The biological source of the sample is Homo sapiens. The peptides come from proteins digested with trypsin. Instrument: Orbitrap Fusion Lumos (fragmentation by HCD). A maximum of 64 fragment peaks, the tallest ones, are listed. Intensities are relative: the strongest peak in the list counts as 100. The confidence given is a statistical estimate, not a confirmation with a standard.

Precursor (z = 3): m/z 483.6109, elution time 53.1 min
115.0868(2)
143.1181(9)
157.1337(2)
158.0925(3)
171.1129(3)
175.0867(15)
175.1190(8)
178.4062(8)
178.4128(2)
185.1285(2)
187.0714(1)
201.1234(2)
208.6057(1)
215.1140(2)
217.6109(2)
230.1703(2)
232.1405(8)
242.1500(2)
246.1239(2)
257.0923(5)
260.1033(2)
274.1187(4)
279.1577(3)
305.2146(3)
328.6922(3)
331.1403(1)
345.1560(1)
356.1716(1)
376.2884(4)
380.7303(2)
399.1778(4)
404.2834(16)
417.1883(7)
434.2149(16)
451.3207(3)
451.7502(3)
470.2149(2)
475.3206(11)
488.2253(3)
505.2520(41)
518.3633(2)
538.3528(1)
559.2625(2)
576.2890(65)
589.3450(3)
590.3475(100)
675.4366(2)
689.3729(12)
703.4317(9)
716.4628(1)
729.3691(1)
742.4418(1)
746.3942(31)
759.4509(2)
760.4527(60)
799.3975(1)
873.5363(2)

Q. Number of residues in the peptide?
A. Length: 11 residues.

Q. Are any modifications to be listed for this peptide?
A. Yes, the peptide is modified: a TMTpro tag on the N-terminus and oxidation on W9.

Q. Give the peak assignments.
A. y1 175.1190 | y2 232.1405 | y3 434.2149 | y3++ 217.6109 | y4 505.2520 | y5 576.2890 | y6 689.3729 | y7 746.3942 | b1 404.2834 | b2 475.3206 | b3 590.3475 | b4 703.4317 | b5 760.4527 | b6 873.5363 | y1-NH3 158.0925 | y2-NH3 215.1140 | y3-NH3 417.1883 | y4-NH3 488.2253 | y5-NH3 559.2625 | y7-NH3 729.3691 | b5-H2O 742.4418 | a1 376.2884 | a4 675.4366 | internal IG-CO 143.1181 | internal LA-CO 157.1337 | internal IG 171.1129 | internal LA 185.1285 | internal AD 187.0714 | internal GLA 242.1500 | internal AW(ox)-CO 246.1239 | internal W(ox)G 260.1033 | internal AW(ox) 274.1187 | internal AW(ox)G 331.1403 | internal AAW(ox) 345.1560 | cleaved tag 305.2146

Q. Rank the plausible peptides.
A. (tmtpro)-VADIGLAAW(ox)GR
Confidence in the match: very likely

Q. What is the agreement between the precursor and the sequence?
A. The theoretical m/z is 483.6109, which gives an error of 0.0 ppm.